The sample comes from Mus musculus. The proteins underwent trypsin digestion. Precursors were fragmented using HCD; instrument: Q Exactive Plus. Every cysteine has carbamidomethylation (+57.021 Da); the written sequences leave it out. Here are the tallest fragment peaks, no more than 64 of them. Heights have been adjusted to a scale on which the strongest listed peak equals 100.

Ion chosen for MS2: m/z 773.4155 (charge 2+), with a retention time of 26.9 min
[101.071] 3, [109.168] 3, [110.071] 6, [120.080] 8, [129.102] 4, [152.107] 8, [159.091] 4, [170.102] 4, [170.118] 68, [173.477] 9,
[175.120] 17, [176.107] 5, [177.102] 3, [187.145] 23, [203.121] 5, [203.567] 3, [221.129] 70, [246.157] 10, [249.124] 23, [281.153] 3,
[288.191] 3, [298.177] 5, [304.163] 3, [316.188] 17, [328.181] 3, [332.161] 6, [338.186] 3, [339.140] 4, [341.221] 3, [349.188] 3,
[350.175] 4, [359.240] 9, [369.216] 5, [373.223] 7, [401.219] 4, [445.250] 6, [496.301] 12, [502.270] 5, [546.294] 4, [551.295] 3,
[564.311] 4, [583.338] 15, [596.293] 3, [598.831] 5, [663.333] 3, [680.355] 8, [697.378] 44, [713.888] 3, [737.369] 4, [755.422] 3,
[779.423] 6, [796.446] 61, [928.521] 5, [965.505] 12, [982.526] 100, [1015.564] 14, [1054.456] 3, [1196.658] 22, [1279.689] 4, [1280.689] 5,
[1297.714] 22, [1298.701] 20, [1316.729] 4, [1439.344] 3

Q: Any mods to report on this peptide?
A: Yes, it is modified: hydroxyisobutyrylation on K4.

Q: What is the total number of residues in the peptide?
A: A total of 12 residues.

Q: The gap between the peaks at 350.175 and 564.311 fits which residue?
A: Gap 214.136: lysine (K) with hydroxyisobutyrylation, residue mass 214.132.

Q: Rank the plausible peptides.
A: TFTK[hydroxyisobutyryl]WVNSHLAR, 0.90

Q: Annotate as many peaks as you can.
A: 175.120 y1, 246.157 y2, 359.240 y3, 496.301 y4, 583.338 y5, 697.378 y6, 349.188 y6^2, 796.446 y7, 982.526 y8, 1196.658 y9, 598.831 y9^2, 1297.714 y10, 249.124 b2, 350.175 b3, 564.311 b4, 680.355 y6-NH3, 779.423 y7-NH3, 965.505 y8-NH3, 1279.689 y10-H2O, 1280.689 y10-NH3, 713.888 y11-H2O^2, 332.161 b3-H2O, 546.294 b4-H2O, 221.129 a2, 288.191 TK[hydroxyisobutyryl]-CO internal, 298.177 TK[hydroxyisobutyryl]-H2O internal, 316.188 TK[hydroxyisobutyryl] internal, 338.186 SHL internal, 339.140 NSH internal, 373.223 K[hydroxyisobutyryl]W-CO internal, 401.219 K[hydroxyisobutyryl]W internal, 502.270 TK[hydroxyisobutyryl]W internal, 110.071 imm H, 120.080 imm F, 159.091 imm W

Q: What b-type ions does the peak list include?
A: b2, b3 and b4.

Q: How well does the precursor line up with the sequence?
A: The theoretical value, m/z 773.4123, yields a relative error of +4.2 ppm.

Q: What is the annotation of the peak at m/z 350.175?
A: It is b3 at m/z 350.175: the first 3 residues (TFT), charge 1+.